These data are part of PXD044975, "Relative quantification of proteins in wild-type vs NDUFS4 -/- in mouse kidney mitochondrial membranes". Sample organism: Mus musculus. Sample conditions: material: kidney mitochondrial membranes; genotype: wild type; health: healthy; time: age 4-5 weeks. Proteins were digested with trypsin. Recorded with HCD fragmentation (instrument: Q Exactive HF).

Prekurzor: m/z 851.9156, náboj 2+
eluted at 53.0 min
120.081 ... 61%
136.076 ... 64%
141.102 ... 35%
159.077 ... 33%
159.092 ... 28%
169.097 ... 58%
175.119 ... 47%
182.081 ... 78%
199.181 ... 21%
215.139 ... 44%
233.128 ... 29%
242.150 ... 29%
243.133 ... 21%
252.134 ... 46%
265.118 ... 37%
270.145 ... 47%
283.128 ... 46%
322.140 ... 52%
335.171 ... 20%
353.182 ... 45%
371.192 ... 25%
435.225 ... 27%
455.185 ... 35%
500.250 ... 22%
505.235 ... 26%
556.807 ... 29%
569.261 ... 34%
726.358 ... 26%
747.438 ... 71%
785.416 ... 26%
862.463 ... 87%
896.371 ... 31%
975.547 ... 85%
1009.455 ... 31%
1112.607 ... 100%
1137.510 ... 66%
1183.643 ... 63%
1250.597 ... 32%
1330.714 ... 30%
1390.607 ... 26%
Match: WMHPSQELQIIGTY
Confidence in the match: 99%
Monoisotopic mass: 1701.8185 Da
Precursor mass error: -1.1 ppm
Explained intensity: 38%
Cleavages seen: 7 of 13
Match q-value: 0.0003
Protein match: Peroxisomal acyl-coenzyme A oxidase 1 (Acox1, Q9R0H0)
Organism: Mus musculus
Assignments: 136.076 = imm. Y; 159.092 = imm. W; 182.081 = y1; 265.118 = y2-H2O; 283.128 = y2; 322.140 = y3-H2O; 353.182 = internal-QEL-H2O; 371.192 = internal-QEL; 435.225 = y4-H2O; 455.185 = b3; 505.235 = b8 2+; 569.261 = b9 2+; 896.371 = b7; 1009.455 = b8; 1137.510 = b9; 1250.597 = b10